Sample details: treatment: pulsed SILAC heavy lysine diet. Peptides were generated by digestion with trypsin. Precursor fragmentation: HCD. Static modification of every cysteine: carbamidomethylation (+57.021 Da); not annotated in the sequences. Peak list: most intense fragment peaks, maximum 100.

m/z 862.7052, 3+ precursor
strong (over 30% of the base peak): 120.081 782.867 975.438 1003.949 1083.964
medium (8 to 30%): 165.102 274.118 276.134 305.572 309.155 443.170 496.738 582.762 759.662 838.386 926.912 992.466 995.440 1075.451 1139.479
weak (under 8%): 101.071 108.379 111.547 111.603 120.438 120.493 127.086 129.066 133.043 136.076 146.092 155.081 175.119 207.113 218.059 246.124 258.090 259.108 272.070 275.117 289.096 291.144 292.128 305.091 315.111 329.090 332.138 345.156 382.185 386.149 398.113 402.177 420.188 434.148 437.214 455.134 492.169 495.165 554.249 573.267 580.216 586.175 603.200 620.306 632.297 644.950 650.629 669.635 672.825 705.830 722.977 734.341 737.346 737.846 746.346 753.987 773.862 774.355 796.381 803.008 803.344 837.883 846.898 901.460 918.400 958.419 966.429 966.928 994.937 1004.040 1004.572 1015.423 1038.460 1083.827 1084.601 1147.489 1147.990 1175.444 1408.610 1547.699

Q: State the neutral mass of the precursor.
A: 2585.094 Da; that is (m/z − 1.00728) times 3.

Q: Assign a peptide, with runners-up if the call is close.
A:
1) GSFQCGPCQPGFVGDQTSGCQRR (0.99)

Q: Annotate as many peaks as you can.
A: 175.119 y1, 382.185 y6^2, 992.466 y8, 496.738 y8^2, 554.249 y9^2, 582.762 y10^2, 632.297 y11^2, 705.830 y12^2, 734.341 y13^2, 782.867 y14^2, 846.898 y15^2, 926.912 y16^2, 975.438 y17^2, 1003.949 y18^2, 1083.964 y19^2, 1147.990 y20^2, 292.128 b3, 420.188 b4, 580.216 b5, 1147.489 y10-NH3, 1547.699 y14-NH3, 773.862 y14-H2O^2, 774.355 y14-NH3^2, 837.883 y15-H2O^2, 838.386 y15-NH3^2, 918.400 y16-NH3^2, 966.429 y17-H2O^2, 966.928 y17-NH3^2, 994.937 y18-H2O^2, 995.440 y18-NH3^2, 1075.451 y19-NH3^2, 1139.479 y20-NH3^2, 274.118 b3-H2O, 402.177 b4-H2O, 127.086 int(GP-CO), 155.081 int(GP), 218.059 int(CG), 258.090 int(PC), 276.134 int(FQ), 289.096 int(QC), 305.091 int(SGC), 315.111 int(CGP), 386.149 int(PCQ), 443.170 int(QCGP), 573.267 int(PGFVGD), 101.071 Q immonium, 120.081 F immonium, 133.043 C(cam) immonium

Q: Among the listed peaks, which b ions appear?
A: b3, b4 and b5.

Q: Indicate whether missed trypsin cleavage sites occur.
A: The missed-cleavage count is 1, with no cut after R22.

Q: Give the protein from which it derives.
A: Cartilage oligomeric matrix protein (Comp, Q9R0G6), residues 200 to 222 (not unique: other genes encoding it, 1).

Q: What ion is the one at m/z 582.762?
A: Assignment for m/z 582.762: y10^2, i.e. the last 10 residues (GDQTSGCQRR), charge 2+.